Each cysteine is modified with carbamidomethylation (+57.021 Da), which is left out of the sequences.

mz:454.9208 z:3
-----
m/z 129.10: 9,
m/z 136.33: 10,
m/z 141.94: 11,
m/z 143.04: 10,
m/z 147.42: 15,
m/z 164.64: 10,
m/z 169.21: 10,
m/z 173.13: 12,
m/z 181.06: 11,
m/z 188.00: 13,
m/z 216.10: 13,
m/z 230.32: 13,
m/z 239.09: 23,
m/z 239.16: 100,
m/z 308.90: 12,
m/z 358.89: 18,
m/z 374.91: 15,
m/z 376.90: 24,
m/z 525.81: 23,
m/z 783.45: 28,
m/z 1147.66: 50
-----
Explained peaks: 783.45 is y7 | 525.81 is y10²⁺ +PVA | 1147.66 is y11 +P | 216.10 is b2 +SQ
Ranking:
- SQPPVAPKPQGTR (fairly high, 90%)
Molecular formula: C59H99N19O18; Calculated monoisotopic mass: 1361.7415 Da; Matched intensity: 27%; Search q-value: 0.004; Protein: Afadin isoform X1 (LOC113495058, A0A7E5VM85); Protein positions: 1358-1370

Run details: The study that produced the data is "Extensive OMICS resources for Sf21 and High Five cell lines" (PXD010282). Organisms in this study: Spodoptera frugiperda and Trichoplusia ni. The sample: strain: High Five; material: cells; extract: tryptic peptides, high pH reversed-phase prefractionated; method: MaxQuant Andromeda peak list, HCD FTMS. The peptides come from proteins digested with trypsin. The peak lists were processed by MaxQuant, which moves fragments of known charge to their 1+ m/z.